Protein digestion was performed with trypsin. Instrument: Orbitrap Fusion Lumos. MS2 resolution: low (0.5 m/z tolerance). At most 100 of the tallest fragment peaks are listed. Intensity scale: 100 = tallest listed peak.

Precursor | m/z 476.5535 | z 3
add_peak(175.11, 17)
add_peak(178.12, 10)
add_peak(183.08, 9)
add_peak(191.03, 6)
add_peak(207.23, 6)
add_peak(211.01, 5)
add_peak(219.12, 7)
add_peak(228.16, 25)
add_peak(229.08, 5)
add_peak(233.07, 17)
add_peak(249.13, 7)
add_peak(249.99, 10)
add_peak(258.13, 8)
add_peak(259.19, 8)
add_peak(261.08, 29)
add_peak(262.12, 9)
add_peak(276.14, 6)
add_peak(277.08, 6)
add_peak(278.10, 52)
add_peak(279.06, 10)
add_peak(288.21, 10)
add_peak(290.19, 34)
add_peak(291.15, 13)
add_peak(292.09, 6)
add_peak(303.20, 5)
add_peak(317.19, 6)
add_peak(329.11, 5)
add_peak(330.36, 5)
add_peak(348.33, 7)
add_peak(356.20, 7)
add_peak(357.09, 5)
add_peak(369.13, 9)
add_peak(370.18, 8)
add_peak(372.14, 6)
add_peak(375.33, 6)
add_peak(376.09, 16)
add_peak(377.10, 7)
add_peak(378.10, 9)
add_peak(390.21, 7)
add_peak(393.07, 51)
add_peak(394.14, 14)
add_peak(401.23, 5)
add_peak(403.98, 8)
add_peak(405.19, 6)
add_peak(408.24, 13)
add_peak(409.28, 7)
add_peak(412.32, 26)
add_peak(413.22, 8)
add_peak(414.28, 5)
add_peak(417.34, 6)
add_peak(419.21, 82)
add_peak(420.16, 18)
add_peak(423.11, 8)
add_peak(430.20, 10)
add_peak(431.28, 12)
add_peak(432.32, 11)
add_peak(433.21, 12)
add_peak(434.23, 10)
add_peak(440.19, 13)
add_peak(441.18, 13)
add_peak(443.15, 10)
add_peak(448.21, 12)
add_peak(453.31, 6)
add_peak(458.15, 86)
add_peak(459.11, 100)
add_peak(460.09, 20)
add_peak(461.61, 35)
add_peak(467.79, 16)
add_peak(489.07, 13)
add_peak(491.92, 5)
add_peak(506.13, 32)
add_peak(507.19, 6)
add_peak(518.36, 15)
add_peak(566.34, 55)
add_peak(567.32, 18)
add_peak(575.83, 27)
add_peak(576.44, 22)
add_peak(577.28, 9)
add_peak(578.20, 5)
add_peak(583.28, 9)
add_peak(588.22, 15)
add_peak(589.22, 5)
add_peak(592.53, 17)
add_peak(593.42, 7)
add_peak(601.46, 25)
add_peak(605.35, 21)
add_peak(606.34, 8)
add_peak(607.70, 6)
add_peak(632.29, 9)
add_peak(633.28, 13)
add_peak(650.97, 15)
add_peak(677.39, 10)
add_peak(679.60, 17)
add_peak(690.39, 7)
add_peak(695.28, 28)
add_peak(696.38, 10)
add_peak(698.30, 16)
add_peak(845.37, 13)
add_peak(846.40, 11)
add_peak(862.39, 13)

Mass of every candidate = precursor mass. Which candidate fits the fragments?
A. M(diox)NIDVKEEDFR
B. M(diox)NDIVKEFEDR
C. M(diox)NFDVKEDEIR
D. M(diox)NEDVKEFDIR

The answer is B, M(diox)NDIVKEFEDR. For the b and y ions, the match counts are 14 for A, 17 for B, 8 for C and 10 for D.

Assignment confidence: 0.90
Peak labels:
175.11  y1
261.08  b2-NH3
278.10  b2
290.19  y2
303.20  b5(2+)
348.33  y5(2+)
376.09  b3-NH3
393.07  b3
394.14  b3 13C
401.23  y3-H2O
412.32  y6(2+)
419.21  y3
420.16  y3 13C
461.61  y7(2+)
506.13  b4
507.19  b4 13C
518.36  y8(2+)
566.34  y4
567.32  y4 13C
575.83  y9(2+)
605.35  b5
606.34  b5 13C
695.28  y5
696.38  y5 13C
862.39  b7